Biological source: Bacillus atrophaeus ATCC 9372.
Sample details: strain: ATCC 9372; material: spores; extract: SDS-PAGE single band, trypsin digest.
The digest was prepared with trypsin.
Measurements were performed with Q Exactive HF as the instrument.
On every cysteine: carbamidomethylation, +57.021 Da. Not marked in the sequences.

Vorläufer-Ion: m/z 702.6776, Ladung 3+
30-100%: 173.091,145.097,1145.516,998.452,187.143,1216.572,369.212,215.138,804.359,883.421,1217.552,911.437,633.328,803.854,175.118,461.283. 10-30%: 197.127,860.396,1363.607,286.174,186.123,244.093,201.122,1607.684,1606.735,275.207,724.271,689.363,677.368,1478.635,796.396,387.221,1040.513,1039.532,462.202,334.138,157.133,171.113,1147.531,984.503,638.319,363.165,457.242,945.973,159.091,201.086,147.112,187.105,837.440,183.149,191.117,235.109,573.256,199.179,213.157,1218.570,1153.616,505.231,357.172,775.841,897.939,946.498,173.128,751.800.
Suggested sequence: TALTIGADFAFDSYGDWKK
Confidence in the match: almost certain, 99%
Mods: none
Monoisotopic mass: 2105.0106 Da
Error: +0.2 ppm
Explained intensity: 63%
Cleavages seen: 15 of 18
From protein: Oxidoreductase (BATR1942_07305, A0ABN3Z8R7)
Position in protein: 197-215
Taxon: Bacillus atrophaeus
Fragment annotation: 173.09 = b2+ | 145.10 = a2+ | 1145.52 = y9+ | 998.45 = y8+ | 187.14 = LT-CO internal | 1216.57 = y10+ | 369.21 = b4-H2O+ | 215.14 = LT internal | 804.36 = y14++ isotope | 883.42 = y7+ | 633.33 = y5+ | 803.85 = y14++ | 461.28 = y3+ | 197.13 = LT-H2O internal | 860.40 = y15++ | 1363.61 = y11+ | 286.17 = b3+ | 244.09 = GAD internal | 1606.74 = y14+ | 275.21 = y2+ | 1478.64 = y12+ | 796.40 = y6+ | 387.22 = b4+ | 334.14 = ADF internal | 171.11 = IG internal | 159.09 = imm. W | 147.11 = y1+ | 573.26 = y9++ | 357.17 = IGAD internal